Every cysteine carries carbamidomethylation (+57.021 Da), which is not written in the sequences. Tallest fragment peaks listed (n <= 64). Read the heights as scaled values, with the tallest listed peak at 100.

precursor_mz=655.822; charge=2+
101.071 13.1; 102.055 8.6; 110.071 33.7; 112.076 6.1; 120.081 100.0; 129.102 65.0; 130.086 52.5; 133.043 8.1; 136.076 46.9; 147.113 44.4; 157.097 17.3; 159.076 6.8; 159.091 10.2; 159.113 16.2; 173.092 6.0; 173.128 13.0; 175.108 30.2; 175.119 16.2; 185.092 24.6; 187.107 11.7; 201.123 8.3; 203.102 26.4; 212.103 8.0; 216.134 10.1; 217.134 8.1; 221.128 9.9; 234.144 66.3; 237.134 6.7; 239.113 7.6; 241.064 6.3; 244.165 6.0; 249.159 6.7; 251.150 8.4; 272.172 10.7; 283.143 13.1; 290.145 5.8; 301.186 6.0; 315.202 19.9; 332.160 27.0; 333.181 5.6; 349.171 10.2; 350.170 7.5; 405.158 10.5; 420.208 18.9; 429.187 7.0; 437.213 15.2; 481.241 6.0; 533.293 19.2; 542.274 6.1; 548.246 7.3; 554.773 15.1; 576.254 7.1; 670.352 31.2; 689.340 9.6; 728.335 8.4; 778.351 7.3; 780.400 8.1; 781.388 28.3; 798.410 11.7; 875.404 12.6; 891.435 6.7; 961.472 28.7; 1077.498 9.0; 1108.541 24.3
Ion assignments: 101.071 [immonium Q], 110.071 [immonium H], 120.081 [immonium F], 129.102 [y(1)-H2O], 130.086 [y(1)-NH3], 136.076 [immonium Y], 147.113 [y(1)], 175.108 [a(2)], 185.092 [b(2)-H2O], 203.102 [b(2)], 216.134 [y(2)-H2O], 234.144 [y(2)], 251.150 [internal-HL], 332.160 [b(3)-H2O], 349.171 [y(3)], 350.170 [b(3)], 420.208 [y(4)], 429.187 [internal-YQH], 437.213 [b(7)-H2O++], 481.241 [y(8)++], 533.293 [y(5)], 542.274 [internal-YQHL], 554.773 [y(9)++], 576.254 [internal-FYQH], 670.352 [y(6)], 778.351 [b(6)], 780.400 [y(7)-H2O], 781.388 [y(7)-NH3], 798.410 [y(7)], 891.435 [b(7)], 961.472 [y(8)], 1077.498 [b(9)], 1108.541 [y(9)]
Putative peptide: TTFYQHLADSK - near certain, 99%
Mods: none
Formula: C59H87N15O19
Monoisotopic mass: 1309.6303 Da
Bonds covered: 9 of 10
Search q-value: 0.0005
Protein's organism: Homo sapiens
Neutral mass: 1309.629 Da
Peptide ends: one end was not made by the enzyme
Order not fixed by the main ion series: none

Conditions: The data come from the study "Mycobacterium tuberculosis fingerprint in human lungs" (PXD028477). Species listed for the study: Homo sapiens and Mycobacterium tuberculosis H37Rv. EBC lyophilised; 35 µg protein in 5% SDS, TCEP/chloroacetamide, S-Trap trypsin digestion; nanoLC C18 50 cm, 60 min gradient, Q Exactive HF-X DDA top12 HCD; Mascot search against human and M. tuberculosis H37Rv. Conditions of this sample: material: exhaled breath condensate; extract: total protein, trypsin digest. Proteolysis: trypsin. Measurements were performed with Q Exactive HF-X as the instrument.